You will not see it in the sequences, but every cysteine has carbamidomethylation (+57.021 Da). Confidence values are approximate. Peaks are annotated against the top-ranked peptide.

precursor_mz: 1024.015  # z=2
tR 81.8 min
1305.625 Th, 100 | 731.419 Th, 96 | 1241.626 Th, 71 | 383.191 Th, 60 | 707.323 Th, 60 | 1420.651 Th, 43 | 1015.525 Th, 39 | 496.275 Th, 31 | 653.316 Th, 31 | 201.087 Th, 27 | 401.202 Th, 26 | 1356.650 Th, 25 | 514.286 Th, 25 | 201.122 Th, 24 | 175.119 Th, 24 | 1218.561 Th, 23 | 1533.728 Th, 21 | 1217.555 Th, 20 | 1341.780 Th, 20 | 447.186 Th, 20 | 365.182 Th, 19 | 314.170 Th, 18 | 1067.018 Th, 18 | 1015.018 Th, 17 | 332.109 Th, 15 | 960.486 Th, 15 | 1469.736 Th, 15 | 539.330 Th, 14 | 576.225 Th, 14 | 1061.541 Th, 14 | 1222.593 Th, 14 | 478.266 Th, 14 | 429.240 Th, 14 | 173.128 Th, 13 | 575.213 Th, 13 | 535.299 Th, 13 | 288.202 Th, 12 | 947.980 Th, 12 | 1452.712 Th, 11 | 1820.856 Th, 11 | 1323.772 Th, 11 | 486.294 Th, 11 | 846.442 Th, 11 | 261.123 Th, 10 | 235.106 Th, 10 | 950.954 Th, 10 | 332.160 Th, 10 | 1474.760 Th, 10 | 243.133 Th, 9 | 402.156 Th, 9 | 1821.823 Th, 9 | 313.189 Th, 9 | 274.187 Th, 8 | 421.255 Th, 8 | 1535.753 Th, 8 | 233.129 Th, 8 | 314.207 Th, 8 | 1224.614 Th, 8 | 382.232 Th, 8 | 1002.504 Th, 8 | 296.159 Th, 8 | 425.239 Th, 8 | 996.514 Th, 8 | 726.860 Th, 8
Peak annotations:
ion	m/z
y1 +R	175.119
y2 +V	274.187
y3 +F	421.255
y4 +N	535.299
y6 +PV	731.419
y7 +D	846.442
y8 +N	960.486
y9 +T	1061.541
y11 +PM[+15.9949]	1305.625
y11^2	653.316
y12 +D	1420.651
y13 +L	1533.728
b2 +EA	201.087
b3 +I	314.170
b4 +S	401.202
b5 +L	514.286
y11-64	1241.626
y12-64	1356.650
y13-64	1469.736
b3-18	296.159
b4-18	383.191
b5-18	496.275
a5	486.294
int(IS-28)	173.128
int(IS)	201.122
int(ISL)	314.207
int(PM[+15.9949]TND)	575.213
Ranked matches:
1. EAISLLDPM[+15.9949]TNDPVNFVR, 99%
Mods: oxidation on M9
Elemental formula: C89H143N23O30S
Bonds covered: 14 of 17
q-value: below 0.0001
From protein: 26S proteasome non-ATPase regulatory subunit 1 (100114985, A0A7M7LUF2)
Location: 685-702
Organism: Nasonia vitripennis
Neutral mass: 2046.015 Da

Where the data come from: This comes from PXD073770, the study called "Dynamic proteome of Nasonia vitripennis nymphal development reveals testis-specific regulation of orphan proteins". The sample was prepared from Nasonia vitripennis. Protease used: trypsin. Which instrument? Q Exactive HF.